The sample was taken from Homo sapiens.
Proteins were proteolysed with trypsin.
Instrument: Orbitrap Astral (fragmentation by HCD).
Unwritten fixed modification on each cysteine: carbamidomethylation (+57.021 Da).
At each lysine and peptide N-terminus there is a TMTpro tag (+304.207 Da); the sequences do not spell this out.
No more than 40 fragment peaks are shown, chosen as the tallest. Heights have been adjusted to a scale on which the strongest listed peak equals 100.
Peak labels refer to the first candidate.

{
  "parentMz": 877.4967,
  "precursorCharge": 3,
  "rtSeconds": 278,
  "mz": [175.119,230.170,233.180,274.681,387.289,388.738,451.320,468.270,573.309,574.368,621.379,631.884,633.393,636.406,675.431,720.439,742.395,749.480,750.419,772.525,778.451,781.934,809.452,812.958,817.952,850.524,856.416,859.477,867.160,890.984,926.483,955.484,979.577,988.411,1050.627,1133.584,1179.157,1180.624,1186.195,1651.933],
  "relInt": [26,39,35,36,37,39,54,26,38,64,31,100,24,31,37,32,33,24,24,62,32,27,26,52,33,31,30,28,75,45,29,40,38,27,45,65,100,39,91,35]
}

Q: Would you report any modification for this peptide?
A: Yes, the peptide has deamidation on N6.

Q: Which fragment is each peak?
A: 631.884 [b(6)²⁺], 574.368 [b(5)²⁺], 451.320 [y(1)], 1050.627 [y(7)], 890.984 [b(12)²⁺], 979.577 [y(6)], 1651.933 [b(11)], 742.395 [y(12)²⁺], 817.952 [b(11)-NH3²⁺], 636.406 [y(3)], 850.524 [y(5)], 781.934 [b(10)-H2O²⁺], 749.480 [y(4)]

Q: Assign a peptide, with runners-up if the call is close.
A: KLPAEN(+0.98)GSSSAETLNAK (near certain)

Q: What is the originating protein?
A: Myosin light chain kinase, smooth muscle (MYLK, Q15746), residues 990 to 1006.

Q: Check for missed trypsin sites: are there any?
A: The count is 1, after K1.

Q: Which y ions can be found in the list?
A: y1, y3, y4, y5, y6, y7 and y12.